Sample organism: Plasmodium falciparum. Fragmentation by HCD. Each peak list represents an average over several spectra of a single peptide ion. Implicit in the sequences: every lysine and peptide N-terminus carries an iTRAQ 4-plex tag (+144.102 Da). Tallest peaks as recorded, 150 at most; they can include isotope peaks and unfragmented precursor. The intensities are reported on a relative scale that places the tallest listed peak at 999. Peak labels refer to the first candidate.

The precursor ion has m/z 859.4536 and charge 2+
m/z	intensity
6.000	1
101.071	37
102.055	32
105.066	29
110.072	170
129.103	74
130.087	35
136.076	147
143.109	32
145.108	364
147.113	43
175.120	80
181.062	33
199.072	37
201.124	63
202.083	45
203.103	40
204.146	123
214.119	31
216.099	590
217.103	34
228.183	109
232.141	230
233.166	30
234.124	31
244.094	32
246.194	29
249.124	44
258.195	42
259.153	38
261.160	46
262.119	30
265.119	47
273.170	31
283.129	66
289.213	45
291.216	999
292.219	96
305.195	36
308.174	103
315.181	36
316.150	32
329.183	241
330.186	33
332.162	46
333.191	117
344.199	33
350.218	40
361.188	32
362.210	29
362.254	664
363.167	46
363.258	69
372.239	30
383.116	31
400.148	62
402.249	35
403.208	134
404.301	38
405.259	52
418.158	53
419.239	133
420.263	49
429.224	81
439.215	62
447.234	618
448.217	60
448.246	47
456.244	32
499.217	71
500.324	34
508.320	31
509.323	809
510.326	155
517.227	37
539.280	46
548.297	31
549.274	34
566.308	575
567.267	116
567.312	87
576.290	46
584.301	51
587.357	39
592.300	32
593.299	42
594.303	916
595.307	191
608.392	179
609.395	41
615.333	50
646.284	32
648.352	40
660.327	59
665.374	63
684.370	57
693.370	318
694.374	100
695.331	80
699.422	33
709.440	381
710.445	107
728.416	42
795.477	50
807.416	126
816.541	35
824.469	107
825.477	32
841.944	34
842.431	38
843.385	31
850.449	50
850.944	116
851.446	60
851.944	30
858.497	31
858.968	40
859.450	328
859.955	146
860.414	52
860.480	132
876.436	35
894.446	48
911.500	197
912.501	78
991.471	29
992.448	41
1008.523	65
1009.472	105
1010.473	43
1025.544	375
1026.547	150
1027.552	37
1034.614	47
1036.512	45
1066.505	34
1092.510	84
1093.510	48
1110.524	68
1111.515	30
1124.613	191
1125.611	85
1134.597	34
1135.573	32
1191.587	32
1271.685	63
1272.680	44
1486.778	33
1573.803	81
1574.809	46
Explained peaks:
- y1+ +K, 291.216
- y2+ +A, 362.254
- y3+ +F, 509.323
- y4+ +V, 608.392
- y5+ +T, 709.440
- y6+ +D, 824.469
- y7+ +S, 911.500
- y8+ +N, 1025.544
- y9+ +V, 1124.613
- y10+ +F, 1271.685
- y12+ +TN, 1486.778
- b1+ +S, 232.141
- b2+ +T, 333.191
- b3+ +N, 447.234
- b4+ +F, 594.303
- b5+ +V, 693.370
- b6+ +N, 807.416
- b7+ +S, 894.446
- b8+ +D, 1009.472
- b9+ +T, 1110.524
- y8-NH3+, 1008.523
- b2-H2O+, 315.181
- b3-H2O+, 429.224
- b4-H2O+, 576.290
- b7-H2O+, 876.436
- b8-H2O+, 991.471
- b8-NH3+, 992.448
- b9-H2O+, 1092.510
- b10-H2O+, 1191.587
- a1+, 204.146
- a2+, 305.195
- a3+, 419.239
- a4+, 566.308
- a5+, 665.374
- parent-H2O++, 850.449
- parent-NH3++, 850.944
- parent++, 859.450
- TV internal, 201.124
- NS internal, 202.083
- VN internal, 214.119
- TN internal, 216.099
- NF-CO internal, 234.124
- NF internal, 262.119
- DTV internal, 316.150
- NFV internal, 361.188
- TNF internal, 363.167
- NSDT internal, 418.158
- FVNS internal, 448.217
- cleaved tag, 145.108
- TN internal M+1, 217.103
- y1+ M+1, 292.219
- y2+ M+1, 363.258
- y3+ M+1, 510.326
- a4+ M+1, 567.312
- b4+ M+1, 595.307
- y4+ M+1, 609.395
- b5+ M+1, 694.374
- y5+ M+1, 710.445
- y6+ M+1, 825.477
- parent-NH3++ M+1, 851.446
- parent-NH3++ M+2, 851.944
- parent++ M+1, 859.955
- y7+ M+1, 912.501
- b8+ M+1, 1010.473
- y8+ M+1, 1026.547
- y8+ M+2, 1027.552
- b9-H2O+ M+1, 1093.510
- b9+ M+1, 1111.515
- y9+ M+1, 1125.611
- y10+ M+1, 1272.680
Leading candidate: STNFVNSDTVFAK
Conf.: high, 99%
Also possible: none
Chemical formula: C71[13C]6H120N18[15N]2O24
Intensity explained: 73%
Backbone bonds with an ion: 12 of 12
Order taken from the database: none